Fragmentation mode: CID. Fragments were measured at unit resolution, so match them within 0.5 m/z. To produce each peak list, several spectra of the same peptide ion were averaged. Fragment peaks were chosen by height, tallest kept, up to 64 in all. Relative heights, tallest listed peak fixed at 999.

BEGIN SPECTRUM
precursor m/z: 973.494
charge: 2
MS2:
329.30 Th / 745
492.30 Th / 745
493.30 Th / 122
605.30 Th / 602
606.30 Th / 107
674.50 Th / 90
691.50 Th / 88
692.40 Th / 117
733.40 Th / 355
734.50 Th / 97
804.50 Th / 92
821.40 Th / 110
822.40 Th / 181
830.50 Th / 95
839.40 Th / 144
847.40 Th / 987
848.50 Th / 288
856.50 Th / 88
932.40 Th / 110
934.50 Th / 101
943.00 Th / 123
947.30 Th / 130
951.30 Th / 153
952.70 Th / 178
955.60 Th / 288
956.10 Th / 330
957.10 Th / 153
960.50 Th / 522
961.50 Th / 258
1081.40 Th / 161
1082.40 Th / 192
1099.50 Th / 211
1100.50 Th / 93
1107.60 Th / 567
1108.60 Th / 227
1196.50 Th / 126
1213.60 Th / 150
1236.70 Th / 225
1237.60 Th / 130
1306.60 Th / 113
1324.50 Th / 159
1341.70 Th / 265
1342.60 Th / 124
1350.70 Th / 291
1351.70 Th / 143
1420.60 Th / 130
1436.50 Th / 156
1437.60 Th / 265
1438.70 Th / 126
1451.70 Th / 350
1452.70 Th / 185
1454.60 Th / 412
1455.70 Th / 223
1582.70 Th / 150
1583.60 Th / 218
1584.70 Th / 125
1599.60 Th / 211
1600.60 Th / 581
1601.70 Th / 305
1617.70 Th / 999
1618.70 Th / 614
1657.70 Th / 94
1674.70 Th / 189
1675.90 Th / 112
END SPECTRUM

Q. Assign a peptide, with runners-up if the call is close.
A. {"FSFITNEFLNQLYGPR": "99%"}

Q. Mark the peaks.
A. y3 = 329.30, y4 = 492.30, y5 = 605.30, y6 = 733.40, y7 = 847.40, y8 = 960.50, y9 = 1107.60, y10 = 1236.70, y11 = 1350.70, y12 = 1451.70, y14++ = 856.50, b7 = 839.40, b9 = 1099.50, b10 = 1213.60, b11 = 1341.70, b12 = 1454.60, b13 = 1617.70, b14 = 1674.70, y7-NH3 = 830.50, b6-H2O = 692.40, b7-H2O = 821.40, b7-NH3 = 822.40, b10-NH3 = 1196.50, b12-NH3 = 1437.60, b14-NH3 = 1657.70, y4 13C = 493.30, y5 13C = 606.30, y6 13C = 734.50, y7 13C = 848.50, y8 13C = 961.50, b9 13C = 1100.50, y9 13C = 1108.60, y10 13C = 1237.60, b11 13C = 1342.60, y11 13C = 1351.70, b12-NH3 13C = 1438.70, y12 13C = 1452.70, b12 13C = 1455.70, b13 13C = 1618.70

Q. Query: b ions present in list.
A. b7, b9, b10, b11, b12, b13 and b14.

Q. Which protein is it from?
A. Probable cytosolic Fe-S cluster assembly factor SPAC806.02c (SPAC806.02c, Q9UT57), residues 263 to 278.